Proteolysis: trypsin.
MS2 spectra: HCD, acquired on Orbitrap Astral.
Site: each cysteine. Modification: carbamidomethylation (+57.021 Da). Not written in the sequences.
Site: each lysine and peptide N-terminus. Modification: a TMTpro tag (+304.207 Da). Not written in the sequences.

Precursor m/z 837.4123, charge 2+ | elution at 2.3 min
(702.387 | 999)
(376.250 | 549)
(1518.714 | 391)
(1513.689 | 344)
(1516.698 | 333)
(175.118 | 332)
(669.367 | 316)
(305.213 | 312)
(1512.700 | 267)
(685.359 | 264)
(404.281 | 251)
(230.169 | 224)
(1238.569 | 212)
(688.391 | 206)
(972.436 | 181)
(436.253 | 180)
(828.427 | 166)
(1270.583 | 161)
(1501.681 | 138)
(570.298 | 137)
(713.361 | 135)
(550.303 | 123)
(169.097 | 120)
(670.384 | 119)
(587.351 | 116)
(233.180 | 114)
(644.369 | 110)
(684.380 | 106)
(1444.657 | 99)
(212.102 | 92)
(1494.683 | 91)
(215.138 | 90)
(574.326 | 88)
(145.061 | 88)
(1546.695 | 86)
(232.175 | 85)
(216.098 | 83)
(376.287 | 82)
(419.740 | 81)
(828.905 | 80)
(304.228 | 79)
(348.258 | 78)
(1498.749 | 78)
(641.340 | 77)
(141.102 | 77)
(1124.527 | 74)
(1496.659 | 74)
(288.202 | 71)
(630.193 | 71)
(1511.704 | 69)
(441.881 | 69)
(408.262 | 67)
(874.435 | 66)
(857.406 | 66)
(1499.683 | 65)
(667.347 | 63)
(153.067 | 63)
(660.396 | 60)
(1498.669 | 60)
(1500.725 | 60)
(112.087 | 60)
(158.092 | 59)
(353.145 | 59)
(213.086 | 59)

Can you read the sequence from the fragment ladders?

The neutral mass of the precursor (m/z 837.4123, 2+) is 1672.810 Da.

Beginning at water plus a proton (19.018), read the y ions from the C-terminus:
y1 175.118: +156.100 = R
y2 288.202: +113.084 = L/I
y 574.326: +286.124 = residues not identified by this step
y 702.387: +128.061 = Q
y 874.435: +172.048 = a gap that fits D + G (order open)
y 1124.527: +250.092 = a gap that fits S + Y (order open)
y 1238.569: +114.042 = N
Last y ion to whole peptide (MH+): 435.25 = M with the terminal +304.21

Here is the b series, read from the N-terminus and starting from a proton (1.007):
b1 436.253: +435.246 = M with the terminal +304.21
b3 713.361: +277.108 = a gap that fits N + Y (order open)
b5 857.406: +144.045 = a gap that fits G + S (order open)
b6 972.436: +115.030 = D

Across the two ladders, b 713.361 to the complement of y 1124.527: 163.06 = Y
Across the two ladders, b 713.361 to the complement of y 874.435: 87.03 = S
Across the two ladders, b 857.406 to the complement of y 874.435: 57.02 = G

Reading, N- to C-terminus: MNYSGDQ{286.124}LR (unresolved stretches are given as masses). L stands for leucine or isoleucine, which have the same mass.

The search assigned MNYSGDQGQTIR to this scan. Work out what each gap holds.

Gap 286.124 -> GQT (286.128)
Calculated mass 1672.816 Da; observed 1672.810 Da.

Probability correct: 99%
Peak labels:
y1 175.118
y2 288.202
y5 574.326
y6 702.387
y8 874.435
y10 1124.527
y11 1238.569
b1 436.253
b3 713.361
b5 857.406
b6 972.436
y1-NH3 158.092
y6-H2O 684.380
a1 408.262
a3 685.359
prec-NH3^2+ 828.905
immonium R-NH3 112.087
cleaved tag 305.213